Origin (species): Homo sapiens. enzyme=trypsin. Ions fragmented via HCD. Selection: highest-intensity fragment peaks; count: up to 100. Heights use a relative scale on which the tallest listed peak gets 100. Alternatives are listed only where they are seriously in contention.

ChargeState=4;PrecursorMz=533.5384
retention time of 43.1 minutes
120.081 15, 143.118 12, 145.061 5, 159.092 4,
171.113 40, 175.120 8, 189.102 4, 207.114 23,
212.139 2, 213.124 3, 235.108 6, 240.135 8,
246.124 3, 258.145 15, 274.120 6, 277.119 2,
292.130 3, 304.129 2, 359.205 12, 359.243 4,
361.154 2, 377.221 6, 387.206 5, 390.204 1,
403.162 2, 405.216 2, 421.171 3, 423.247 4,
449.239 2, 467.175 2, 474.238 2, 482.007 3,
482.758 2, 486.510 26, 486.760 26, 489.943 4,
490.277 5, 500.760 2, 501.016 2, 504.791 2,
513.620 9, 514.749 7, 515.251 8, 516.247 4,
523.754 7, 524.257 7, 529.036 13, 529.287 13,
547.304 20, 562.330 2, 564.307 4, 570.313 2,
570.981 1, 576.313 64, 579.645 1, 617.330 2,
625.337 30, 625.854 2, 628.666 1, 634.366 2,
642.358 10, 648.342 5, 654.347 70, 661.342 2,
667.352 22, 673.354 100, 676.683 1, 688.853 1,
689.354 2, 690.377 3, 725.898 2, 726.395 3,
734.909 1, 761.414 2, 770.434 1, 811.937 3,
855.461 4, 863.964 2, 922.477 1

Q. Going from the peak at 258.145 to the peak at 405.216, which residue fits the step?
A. Delta = 147.071; match: phenylalanine (F) (residue mass 147.068).

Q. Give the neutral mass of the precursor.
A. The calculation (m/z − 1.00728) × 4 returns 2130.124 Da.

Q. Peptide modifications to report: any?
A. Nope.

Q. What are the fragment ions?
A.
y1+	175.120
y3+	359.243
y6+	642.358
y11++	634.366
y11+++	423.247
y13+++	489.943
y14+++	513.620
y15+++	547.304
y16++	863.964
y16+++	576.313
y17+++	625.337
y18+++	654.347
y19+++	673.354
b2+	171.113
b3+	258.145
b4+	405.216
b13++	667.352
y9-NH3++	504.791
y11-NH3++	625.854
y12-NH3++	690.377
y13-NH3++	725.898
y14-NH3++	761.414
y15-NH3++	811.937
y16-NH3++	855.461
b3-H2O+	240.135
b4-H2O+	387.206
b5-H2O+	474.238
a2+	143.118
a4+	377.221
precursor-H2O++++	529.036
precursor-NH3++++	529.287
internal GS	145.061
internal SF-CO	207.114
internal SF	235.108
internal GSF-H2O	274.120
internal GSF	292.130
immonium F	120.081
y13+++ iso1	490.277
y13-NH3++ iso1	726.395

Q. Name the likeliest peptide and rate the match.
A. LGSFSTAAEELARRPGELAR (99%)

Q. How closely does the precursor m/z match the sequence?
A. The calculated m/z equals 533.5368; accordingly, the error equals +3.0 ppm.

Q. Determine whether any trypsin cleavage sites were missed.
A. The enzyme failed to cut after R13, giving a count of 1.

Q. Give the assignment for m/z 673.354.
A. The ion at m/z 673.354 is y19+++, corresponding to the last 19 residues (GSFSTAAEELARRPGELAR), charge 3+.

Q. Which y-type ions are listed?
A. y1, y3, y6, y11, y13, y14, y15, y16, y17, y18 and y19.